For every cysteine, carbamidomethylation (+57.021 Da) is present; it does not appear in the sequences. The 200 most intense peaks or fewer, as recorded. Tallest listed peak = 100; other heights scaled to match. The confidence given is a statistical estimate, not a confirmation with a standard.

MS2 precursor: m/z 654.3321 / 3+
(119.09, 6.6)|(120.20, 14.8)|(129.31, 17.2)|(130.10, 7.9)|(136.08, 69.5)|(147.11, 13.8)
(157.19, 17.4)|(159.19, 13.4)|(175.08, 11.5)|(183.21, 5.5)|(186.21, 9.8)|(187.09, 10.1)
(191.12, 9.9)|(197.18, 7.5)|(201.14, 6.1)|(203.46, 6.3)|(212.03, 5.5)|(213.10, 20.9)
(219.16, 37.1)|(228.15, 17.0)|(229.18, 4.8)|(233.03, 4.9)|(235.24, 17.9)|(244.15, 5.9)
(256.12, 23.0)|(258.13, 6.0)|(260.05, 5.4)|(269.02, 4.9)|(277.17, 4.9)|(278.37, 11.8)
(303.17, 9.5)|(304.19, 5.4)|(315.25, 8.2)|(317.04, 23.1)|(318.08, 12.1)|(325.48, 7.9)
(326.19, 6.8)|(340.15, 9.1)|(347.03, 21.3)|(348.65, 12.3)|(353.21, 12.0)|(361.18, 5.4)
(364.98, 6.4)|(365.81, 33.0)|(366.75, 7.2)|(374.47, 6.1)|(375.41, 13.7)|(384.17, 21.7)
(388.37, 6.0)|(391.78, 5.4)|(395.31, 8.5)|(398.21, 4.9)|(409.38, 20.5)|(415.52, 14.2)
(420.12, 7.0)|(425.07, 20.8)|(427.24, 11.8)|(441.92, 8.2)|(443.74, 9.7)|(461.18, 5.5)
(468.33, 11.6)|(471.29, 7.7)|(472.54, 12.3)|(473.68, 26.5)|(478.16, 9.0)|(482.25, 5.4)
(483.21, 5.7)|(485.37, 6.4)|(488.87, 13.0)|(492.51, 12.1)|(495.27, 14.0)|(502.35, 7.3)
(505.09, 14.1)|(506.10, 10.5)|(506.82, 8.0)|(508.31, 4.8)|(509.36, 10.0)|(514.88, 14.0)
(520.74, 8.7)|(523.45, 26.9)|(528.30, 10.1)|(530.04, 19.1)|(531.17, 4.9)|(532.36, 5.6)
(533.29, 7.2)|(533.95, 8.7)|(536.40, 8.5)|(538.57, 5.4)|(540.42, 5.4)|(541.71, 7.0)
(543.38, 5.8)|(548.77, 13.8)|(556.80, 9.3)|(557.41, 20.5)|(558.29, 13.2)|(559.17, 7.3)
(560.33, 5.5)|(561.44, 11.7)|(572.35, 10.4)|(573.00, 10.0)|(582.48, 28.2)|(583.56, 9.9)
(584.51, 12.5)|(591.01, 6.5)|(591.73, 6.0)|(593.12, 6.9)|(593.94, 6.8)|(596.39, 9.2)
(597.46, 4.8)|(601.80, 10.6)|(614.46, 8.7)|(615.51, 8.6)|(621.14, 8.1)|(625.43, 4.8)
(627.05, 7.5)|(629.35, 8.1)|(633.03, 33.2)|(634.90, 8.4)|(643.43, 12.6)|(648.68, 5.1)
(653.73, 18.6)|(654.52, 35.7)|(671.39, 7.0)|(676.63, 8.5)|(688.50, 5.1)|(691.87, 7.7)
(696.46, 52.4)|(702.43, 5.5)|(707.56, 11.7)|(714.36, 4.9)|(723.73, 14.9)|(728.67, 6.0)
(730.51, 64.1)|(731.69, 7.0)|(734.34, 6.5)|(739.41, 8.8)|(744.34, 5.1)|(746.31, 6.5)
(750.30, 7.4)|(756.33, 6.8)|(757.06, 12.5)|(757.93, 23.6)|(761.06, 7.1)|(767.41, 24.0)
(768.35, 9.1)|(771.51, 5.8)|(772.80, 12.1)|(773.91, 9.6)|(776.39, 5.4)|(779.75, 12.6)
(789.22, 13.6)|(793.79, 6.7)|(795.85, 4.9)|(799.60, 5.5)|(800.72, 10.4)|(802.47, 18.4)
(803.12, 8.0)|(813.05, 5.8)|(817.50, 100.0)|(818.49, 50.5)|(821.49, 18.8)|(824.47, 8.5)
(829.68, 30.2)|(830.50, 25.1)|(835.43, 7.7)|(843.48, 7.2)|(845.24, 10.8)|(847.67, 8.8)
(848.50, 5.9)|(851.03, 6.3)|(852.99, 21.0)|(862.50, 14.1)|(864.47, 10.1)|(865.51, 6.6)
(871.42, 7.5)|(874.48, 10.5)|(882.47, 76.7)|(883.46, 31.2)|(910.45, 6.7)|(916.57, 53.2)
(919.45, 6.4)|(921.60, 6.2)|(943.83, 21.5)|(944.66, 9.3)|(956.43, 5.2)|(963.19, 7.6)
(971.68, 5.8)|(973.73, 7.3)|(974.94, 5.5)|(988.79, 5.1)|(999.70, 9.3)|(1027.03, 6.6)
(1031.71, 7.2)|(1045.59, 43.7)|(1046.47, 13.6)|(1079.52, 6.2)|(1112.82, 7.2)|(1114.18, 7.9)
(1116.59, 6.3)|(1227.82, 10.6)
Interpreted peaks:
147.11: y1
730.51: y6
365.81: y6++
817.50: y7
916.57: y8
256.12: b2
353.21: b3
468.33: b4
582.48: b5
696.46: b6
767.41: b7
882.47: b8
441.92: b8++
1045.59: b9
523.45: b9++
573.00: b10++
228.15: a2
633.03: y11++ or y5
136.08: imm. Y
583.56: b5 M+1
731.69: y6 M+1
768.35: b7 M+1
818.49: y7 M+1
883.46: b8 M+1
1046.47: b9 M+1
ID: RVPDNNADYVSPLEMLK
Chance of being right: 99%
Elemental formula: C85H137N23O28S
Monoisotopic mass: 1959.9724 Da
Mass error: +1.0 ppm
Bonds covered: 11 of 16

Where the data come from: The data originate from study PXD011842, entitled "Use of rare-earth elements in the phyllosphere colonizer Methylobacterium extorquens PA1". Material from Methylorubrum extorquens PA1 was analysed. Sample details: strain: PA1; material: bacterial cells. Proteolysis was carried out with trypsin. The mass spectrometer used was Orbitrap Fusion, with HCD as the fragmentation method. Fragment tolerance: 0.5 m/z.